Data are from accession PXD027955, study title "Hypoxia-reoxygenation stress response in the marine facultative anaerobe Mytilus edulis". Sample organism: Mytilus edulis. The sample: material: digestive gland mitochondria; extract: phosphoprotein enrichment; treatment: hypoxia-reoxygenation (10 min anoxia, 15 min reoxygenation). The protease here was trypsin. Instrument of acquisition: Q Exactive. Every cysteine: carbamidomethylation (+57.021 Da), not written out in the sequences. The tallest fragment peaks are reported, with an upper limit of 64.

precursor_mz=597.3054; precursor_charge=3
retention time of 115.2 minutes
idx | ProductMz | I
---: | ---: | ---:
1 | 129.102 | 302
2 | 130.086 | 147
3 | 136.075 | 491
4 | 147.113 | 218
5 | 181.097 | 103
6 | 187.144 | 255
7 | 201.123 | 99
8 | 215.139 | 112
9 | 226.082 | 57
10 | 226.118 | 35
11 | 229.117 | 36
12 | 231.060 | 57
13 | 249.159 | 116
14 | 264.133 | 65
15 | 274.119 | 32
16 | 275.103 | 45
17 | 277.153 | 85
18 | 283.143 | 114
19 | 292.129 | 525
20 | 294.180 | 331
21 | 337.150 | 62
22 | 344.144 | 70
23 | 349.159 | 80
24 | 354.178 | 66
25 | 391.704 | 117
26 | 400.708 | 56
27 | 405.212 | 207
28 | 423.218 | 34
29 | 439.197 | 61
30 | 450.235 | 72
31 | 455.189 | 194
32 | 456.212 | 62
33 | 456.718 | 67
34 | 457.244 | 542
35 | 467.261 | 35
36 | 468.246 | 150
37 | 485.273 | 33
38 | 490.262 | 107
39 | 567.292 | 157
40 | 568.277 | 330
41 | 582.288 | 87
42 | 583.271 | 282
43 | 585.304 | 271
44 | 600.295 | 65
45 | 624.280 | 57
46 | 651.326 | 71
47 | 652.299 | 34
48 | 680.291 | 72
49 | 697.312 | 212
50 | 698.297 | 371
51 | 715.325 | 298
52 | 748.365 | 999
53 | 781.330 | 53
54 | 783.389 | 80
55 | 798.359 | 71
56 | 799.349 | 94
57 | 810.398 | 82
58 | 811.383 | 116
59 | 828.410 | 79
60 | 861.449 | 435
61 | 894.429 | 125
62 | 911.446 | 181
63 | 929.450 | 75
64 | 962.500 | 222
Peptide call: QDKLDN(deam)LTLYQYFK
Chance of being right: 0.99
Monoisotopic mass: 1788.8934 Da
Precursor error: +0.5 ppm
Cleavages seen: 10 of 13
Source protein: Uncharacterized protein (MEDL_47722, A0A8S3TN38)
Position in protein: 776-789
Taxon: Mytilus edulis
Measured neutral mass: 1788.894 Da
Peak annotations: y1 (147.113), y2 (294.180), y3 (457.244), y4 (585.304), y5 (748.365), y6 (861.449), y7 (962.500), b4 (485.273), b5 (600.295), b6 (715.325), b7 (828.410), b8 (929.450), y1-H2O (129.102), y1-NH3 (130.086), y2-NH3 (277.153), y4-H2O (567.292), y4-NH3 (568.277), b2-H2O (226.082), b3-H2O (354.178), b4-H2O (467.261), b4-NH3 (468.246), b5-H2O (582.288), b5-NH3 (583.271), b6-H2O (697.312), b6-NH3 (698.297), b6-H2O^2 (349.159), b7-H2O (810.398), b7-NH3 (811.383), b8-H2O (911.446), b8-NH3^2 (456.718), LT-CO internal (187.144), LD-CO internal (201.123), LT internal (215.139), LD internal (229.117), DN(deam) internal (231.060), YQ-CO internal (264.133), YQ internal (292.129), LDN(deam) internal (344.144), LYQ internal (405.212), QYF internal (439.197), YQY internal (455.189), imm. Y (136.075)